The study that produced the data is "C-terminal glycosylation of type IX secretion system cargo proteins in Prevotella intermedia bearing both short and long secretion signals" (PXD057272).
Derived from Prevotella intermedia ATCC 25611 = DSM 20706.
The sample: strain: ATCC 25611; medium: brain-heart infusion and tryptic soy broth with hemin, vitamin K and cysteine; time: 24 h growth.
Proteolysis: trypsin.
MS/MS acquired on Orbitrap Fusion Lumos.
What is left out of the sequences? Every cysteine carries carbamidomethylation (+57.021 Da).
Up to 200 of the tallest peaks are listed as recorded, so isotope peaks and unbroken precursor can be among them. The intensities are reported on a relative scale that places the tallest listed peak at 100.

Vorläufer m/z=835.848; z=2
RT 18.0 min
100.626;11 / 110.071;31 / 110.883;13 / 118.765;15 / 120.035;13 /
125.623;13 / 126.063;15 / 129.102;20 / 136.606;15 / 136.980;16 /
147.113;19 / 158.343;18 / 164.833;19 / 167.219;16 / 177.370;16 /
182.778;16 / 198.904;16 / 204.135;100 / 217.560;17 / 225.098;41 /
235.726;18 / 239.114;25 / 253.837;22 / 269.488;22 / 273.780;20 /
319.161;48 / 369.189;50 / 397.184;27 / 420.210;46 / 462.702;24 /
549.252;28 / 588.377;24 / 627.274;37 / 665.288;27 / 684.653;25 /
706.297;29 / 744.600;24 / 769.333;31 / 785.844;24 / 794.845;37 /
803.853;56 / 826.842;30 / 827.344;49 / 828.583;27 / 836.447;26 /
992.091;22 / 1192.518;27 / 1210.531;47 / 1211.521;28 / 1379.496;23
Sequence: ATSHTEM[+15.9949]QGYETDGK, probability 0.99
PTMs: oxidation on M7 | Calculated mass: 1669.6890 Da | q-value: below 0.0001 | From protein: PorT family protein (CTI18_05610, A0A2G8IBC9) | Species: Prevotella intermedia | Neutral mass: 1669.681 Da | Order taken from the database: A1-S3, T5-E6, M7-Q8, G9-Y10
Labelled peaks: {"147.11": "y1 +K", "204.14": "y2 +G", "319.16": "y3 +D", "420.21": "y4 +T", "549.25": "y5 +E", "769.33": "y7 +GY", "706.30": "y12(2+)", "397.18": "b4", "627.27": "b6 +TE", "129.10": "y1-18", "1210.53": "y11-64", "369.19": "a4", "803.85": "parent-64(2+)", "826.84": "parent-18(2+)", "827.34": "parent-17(2+)", "110.07": "imm(H)"}